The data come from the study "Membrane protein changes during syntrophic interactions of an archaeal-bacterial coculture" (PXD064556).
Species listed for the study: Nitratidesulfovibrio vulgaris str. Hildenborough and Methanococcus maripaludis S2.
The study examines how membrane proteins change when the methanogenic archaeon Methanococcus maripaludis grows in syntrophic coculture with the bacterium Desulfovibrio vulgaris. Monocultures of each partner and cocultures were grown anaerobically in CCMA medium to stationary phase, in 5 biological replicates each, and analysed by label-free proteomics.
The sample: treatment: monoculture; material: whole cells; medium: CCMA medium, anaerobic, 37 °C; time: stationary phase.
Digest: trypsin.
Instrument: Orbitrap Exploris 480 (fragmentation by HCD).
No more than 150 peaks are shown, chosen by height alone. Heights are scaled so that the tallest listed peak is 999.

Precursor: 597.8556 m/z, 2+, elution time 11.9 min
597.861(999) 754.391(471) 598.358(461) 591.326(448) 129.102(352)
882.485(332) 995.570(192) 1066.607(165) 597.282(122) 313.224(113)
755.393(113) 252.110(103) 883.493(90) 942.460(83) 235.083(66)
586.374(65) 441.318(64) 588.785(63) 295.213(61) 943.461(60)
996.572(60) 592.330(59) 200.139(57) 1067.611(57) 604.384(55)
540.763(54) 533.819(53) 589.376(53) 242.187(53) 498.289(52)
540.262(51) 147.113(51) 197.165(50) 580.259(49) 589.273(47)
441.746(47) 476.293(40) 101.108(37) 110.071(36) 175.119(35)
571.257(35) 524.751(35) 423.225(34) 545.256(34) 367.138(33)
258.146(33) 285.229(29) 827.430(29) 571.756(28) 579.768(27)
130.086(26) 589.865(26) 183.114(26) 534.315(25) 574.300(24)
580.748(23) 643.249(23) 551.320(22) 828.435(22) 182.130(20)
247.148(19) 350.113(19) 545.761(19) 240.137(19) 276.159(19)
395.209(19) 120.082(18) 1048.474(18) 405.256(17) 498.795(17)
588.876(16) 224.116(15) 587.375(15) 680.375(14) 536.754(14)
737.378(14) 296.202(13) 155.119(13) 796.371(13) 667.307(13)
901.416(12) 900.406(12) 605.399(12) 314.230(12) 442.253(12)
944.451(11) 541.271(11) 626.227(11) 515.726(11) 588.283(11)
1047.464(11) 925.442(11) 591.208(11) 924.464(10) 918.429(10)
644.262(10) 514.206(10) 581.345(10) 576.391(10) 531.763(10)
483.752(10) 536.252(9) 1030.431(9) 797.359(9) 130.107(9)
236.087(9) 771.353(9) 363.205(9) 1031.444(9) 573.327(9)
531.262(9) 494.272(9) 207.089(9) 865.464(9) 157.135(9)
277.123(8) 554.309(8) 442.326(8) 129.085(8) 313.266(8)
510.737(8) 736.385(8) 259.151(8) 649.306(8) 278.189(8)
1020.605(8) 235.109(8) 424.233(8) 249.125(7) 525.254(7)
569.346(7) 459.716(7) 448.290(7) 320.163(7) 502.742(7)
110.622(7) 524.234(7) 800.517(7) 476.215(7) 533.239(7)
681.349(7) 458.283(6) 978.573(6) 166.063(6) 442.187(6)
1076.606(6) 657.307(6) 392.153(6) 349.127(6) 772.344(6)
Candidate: KAIKYPVGYR 0.99
Mods: none; Chemical formula: C57H91N15O13; Calculated monoisotopic mass: 1193.6921 Da; Precursor error: +3.8 ppm; Intensity explained: 41%; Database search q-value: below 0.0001; Protein match: Coenzyme F420 hydrogenase subunit beta (fruB, Q6LXG6); Location: 111-120; Protein's organism: Methanococcus maripaludis; Order not fixed by the main ion series: G8-Y9
Fragment ions: 754.39 is y6, 591.33 is y5, 882.49 is y7, 995.57 is y8, 1066.61 is y9, 313.22 is b3, 755.39 is y6 iso1, 883.49 is y7 iso1, 586.37 is b5-H2O, 441.32 is b4, 295.21 is b3-H2O, 996.57 is y8 iso1, 592.33 is y5 iso1, 200.14 is b2, 1067.61 is y9 iso1, 604.38 is b5, 242.19 is int IK, 498.29 is y8 2+, 441.75 is y7 2+, 101.11 is a1, 175.12 is y1, 285.23 is a3, 183.11 is b2-NH3, 574.30 is y5-NH3, 182.13 is b2-H2O, 395.21 is y3, 498.80 is y8 2+ iso1, 587.38 is b5-H2O iso1, 314.23 is b3 iso1, 576.39 is a5, 494.27 is y4, 865.46 is y7-NH3, 320.16 is int VGY
Likely interfering peptide: NHDFEKFEK, charge 2, m/z 597.29; its peaks: 147.11 is y1, 252.11 is b2, 367.14 is b3, 423.23 is y3, 514.21 is b4, 551.32 is y4, 643.25 is b5, 827.43 is y6, 942.46 is y7